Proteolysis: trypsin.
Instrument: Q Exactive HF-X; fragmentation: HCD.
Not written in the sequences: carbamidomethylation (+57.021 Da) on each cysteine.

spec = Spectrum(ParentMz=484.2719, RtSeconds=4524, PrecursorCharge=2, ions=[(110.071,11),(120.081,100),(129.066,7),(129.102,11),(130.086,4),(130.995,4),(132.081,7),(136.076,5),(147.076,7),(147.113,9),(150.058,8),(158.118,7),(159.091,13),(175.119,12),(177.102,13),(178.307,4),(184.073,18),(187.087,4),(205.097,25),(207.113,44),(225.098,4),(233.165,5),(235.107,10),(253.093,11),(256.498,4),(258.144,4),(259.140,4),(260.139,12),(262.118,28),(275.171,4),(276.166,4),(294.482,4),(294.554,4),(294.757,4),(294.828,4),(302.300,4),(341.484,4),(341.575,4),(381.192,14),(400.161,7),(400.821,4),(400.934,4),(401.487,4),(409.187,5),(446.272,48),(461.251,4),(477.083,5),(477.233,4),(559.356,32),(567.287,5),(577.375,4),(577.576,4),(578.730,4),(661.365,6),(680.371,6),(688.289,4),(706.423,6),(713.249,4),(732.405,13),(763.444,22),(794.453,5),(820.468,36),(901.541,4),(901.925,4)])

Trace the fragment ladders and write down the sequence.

The precursor ion at m/z 484.2719 carries charge 2+, so its neutral mass is 966.529 Da.

With water plus a proton (19.018) as the starting point, the y ladder from the C-terminus reads:
y1 175.119: +156.101 = R
y2 276.166: +101.047 = T
y4 446.272: +170.106 = a mass that would fit A + V, or G + L/I
y5 559.356: +113.084 = L/I
y6 706.423: +147.067 = F
y7 763.444: +57.021 = G
y8 820.468: +57.024 = G
Subtracting the last y ion from MH+: 147.07 = F

b series from the N-terminal end, starting value H+ (1.007):
b2 205.097: +204.090 = a mass that would fit F + G
b3 262.118: +57.021 = G
b4 409.187: +147.069 = F

From these steps alone: FGGFL{170.106}TR. Leu and Ile weigh the same, so both are written L.

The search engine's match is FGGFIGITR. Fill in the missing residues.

GI accounts for the 170.106 gap (calc. 170.106).
Peptide mass: 966.529 Da (calculated).

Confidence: 0.99
Assigned peaks: 175.119 (y_1 +R) | 276.166 (y_2 +T) | 446.272 (y_4 +GI) | 559.356 (y_5 +I) | 706.423 (y_6 +F) | 763.444 (y_7 +G) | 820.468 (y_8 +G) | 205.097 (b_2 +FG) | 262.118 (b_3 +G) | 409.187 (b_4 +F) | 259.140 (y_2-17) | 187.087 (b_2-18) | 177.102 (a_2) | 381.192 (a_4) | 120.081 (immonium F)